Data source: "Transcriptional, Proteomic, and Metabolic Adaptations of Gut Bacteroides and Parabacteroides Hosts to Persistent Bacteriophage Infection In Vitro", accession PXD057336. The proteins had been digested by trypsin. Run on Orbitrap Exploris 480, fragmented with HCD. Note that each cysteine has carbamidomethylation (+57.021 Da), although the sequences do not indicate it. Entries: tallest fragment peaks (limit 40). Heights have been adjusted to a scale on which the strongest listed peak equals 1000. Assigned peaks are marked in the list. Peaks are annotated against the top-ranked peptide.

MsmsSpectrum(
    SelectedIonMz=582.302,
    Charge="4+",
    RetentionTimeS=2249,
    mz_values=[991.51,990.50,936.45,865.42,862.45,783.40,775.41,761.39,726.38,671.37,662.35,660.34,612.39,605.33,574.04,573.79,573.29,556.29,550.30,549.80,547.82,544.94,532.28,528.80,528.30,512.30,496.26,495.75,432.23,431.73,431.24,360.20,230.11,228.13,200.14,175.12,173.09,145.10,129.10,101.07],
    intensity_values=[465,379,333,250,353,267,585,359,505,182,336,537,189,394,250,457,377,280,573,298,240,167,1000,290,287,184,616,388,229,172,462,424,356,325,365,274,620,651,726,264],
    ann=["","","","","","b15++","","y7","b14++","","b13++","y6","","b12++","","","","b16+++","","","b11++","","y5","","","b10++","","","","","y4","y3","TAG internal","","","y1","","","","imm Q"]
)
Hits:
#1 KLTAAN(+0.98)GRPIADNQNTQTAGQR 85%
#2 something else 15%
Chemical formula: C94H160N34O35; Calculated mass: 2325.1785 Da; Explained intensity: 38%; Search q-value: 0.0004; Observed mass: 2325.179 Da; Order not fixed by the main ion series: K1-I10, G20-Q21